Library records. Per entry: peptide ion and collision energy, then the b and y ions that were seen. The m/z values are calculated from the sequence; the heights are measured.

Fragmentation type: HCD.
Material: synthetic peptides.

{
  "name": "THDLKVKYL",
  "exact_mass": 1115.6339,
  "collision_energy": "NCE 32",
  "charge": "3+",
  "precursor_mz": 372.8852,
  "mz_values": [132.102,239.114,295.165,325.715,354.141,382.257,423.260,467.225,493.277,522.329,650.424],
  "intensity_values": [48,70,23,12,100,12,41,9,8,16,22],
  "label": ["y1","b2","y2","y5++","b3","y6++","y3","b4","b8++","y4","y5"]
}

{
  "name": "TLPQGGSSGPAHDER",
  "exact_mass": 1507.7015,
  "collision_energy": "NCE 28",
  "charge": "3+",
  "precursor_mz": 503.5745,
  "mz_values": [175.119,215.139,278.627,304.162,362.672,391.183,419.188,434.699,478.215,506.726,535.237,556.247,599.266,627.284,647.792,724.337,781.359,868.391,955.423,1012.444,1069.466,1197.524],
  "intensity_values": [4,17,5,28,6,4,6,3,3,3,46,9,17,4,100,5,5,3,2,1,13,1],
  "label": ["y1","b2","y4++","y2","y6++","y7++","y3","y8++","y9++","y10++","y11++","y4","y12++","y5","y13++","y6","y7","y8","y9","y10","y11","y12"]
}

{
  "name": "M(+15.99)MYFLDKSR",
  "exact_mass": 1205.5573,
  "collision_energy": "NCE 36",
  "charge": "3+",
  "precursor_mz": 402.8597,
  "mz_values": [175.119,195.627,253.140,262.151,279.083,309.682,383.216,390.246,442.146,464.748,505.273,618.357,765.425,928.489],
  "intensity_values": [55,1,4,54,28,8,14,100,12,6,77,77,64,10],
  "label": ["y1","y3++","y4++","y2","b2","y5++","y6++","y3","b3","y7++","y4","y5","y6","y7"]
}

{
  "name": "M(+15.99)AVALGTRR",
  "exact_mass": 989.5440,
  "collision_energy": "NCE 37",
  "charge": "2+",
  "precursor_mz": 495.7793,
  "mz_values": [175.119,219.080,245.148,301.690,318.148,331.220,337.209,386.743,389.185,422.262,432.268,489.289,502.269,602.373,673.410,772.479,816.440,843.516],
  "intensity_values": [100,48,6,13,44,3,24,36,34,44,5,39,2,25,48,17,5,4],
  "label": ["y1","b2","y4++","y5++","b3","y2","y6++","y7++","b4","y8++","y3","y4","b5","y5","y6","y7","b8","y8"]
}

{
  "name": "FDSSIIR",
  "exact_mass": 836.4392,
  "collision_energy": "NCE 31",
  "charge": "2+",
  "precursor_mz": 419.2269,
  "mz_values": [175.119,263.103,288.203,350.135,401.287,437.167,488.319,575.351,690.378],
  "intensity_values": [15,22,8,1,8,1,17,100,65],
  "label": ["y1","b2","y2","b3","y3","b4","y4","y5","y6"]
}

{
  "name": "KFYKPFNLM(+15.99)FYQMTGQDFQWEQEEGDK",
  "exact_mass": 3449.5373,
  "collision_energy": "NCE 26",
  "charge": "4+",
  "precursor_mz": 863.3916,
  "mz_values": [147.113,262.140,276.171,319.161,448.204,510.717,567.329,577.246,619.302,648.281,705.305,812.405,834.348,877.925,928.449,1020.427,1078.503,1148.485,1152.037,1216.066],
  "intensity_values": [23,9,11,32,30,21,22,22,19,14,54,45,90,47,35,100,62,34,19,44],
  "label": ["y1","y2","b2","y3","y4","y8++","b4","y5","b14+++","y10++","y6","b12++","y7","b13++","b14++","y8","b17++","y9","b18++","b19++"]
}

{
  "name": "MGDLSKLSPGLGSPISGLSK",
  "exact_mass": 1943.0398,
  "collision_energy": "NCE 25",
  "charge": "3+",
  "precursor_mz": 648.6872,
  "mz_values": [147.113,189.069,234.145,304.096,347.229,351.213,394.729,404.250,416.715,417.180,423.240,465.242,479.782,491.282,493.752,504.212,550.294,556.819,578.805,600.335,604.366,622.321,632.307,670.848,701.419,720.925,727.390,745.391,764.441,770.906,788.451,820.983,832.423,845.473,878.496,899.474,907.007,929.476,958.557,986.498,1015.578,1099.582,1112.631,1156.603,1199.663,1243.635,1312.747],
  "intensity_values": [2,11,5,21,1,65,15,4,2,7,2,2,2,11,10,4,19,39,22,5,7,19,3,1,100,5,2,6,21,1,20,9,26,68,15,1,39,1,3,24,6,8,7,6,2,10,1],
  "label": ["y1","b2","y2","b3","y3","y7++","y8++","y4","b8++","b4","y9++","b9++","y10++","y5","b10++","b5","b11++","y12++","b12++","y13++","y6","b13++","b6","b14++","y7","y15++","b15++","b7","y16++","b16++","y8","y17++","b8","y9","y18++","b19++","y19++","b9","y10","b10","y11","b11","y12","b12","y13","b13","y14"]
}